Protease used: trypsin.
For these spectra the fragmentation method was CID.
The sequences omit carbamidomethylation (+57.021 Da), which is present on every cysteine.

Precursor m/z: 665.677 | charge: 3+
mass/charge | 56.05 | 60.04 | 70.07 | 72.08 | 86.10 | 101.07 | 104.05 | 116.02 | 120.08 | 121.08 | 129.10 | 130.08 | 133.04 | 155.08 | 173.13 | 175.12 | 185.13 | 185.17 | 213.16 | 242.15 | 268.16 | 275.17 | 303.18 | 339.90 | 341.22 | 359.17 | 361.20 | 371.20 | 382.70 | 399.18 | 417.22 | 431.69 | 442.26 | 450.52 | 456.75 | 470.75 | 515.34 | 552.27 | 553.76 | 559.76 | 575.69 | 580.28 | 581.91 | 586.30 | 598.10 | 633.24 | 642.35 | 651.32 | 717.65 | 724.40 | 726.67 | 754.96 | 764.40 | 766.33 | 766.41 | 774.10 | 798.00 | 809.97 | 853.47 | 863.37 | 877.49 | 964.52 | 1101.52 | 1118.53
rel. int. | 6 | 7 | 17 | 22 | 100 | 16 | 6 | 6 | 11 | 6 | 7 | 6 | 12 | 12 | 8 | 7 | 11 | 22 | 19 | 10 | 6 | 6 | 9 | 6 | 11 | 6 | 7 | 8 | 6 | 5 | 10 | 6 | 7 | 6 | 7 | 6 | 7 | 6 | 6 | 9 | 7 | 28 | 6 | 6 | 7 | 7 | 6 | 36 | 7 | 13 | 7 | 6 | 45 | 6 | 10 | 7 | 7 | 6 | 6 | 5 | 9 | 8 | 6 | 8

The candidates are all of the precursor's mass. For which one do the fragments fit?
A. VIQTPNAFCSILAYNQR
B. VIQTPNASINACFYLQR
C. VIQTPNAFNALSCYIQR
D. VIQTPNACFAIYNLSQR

Answer: A (VIQTPNAFCSILAYNQR).

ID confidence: firm, 99%
Annotated peaks: 86.10: imm. L/I, 764.40: y6, 651.32: y5, 580.28: y4, 185.17: a2, 72.08: imm. V, 213.16: b2, 70.07: imm. P, 101.07: imm. Q, 724.40: b7, 133.04: imm. C(cam), 120.08: imm. F, 185.13: int. LA, 341.22: b3, 417.22: y3, 242.15: int. IQ, 303.18: y2, 877.49: y7, 964.52: y8, 1118.53: b10, 175.12: y1, 442.26: b4, 60.04: imm. S, 552.27: y14^3+, 382.70: y6^2+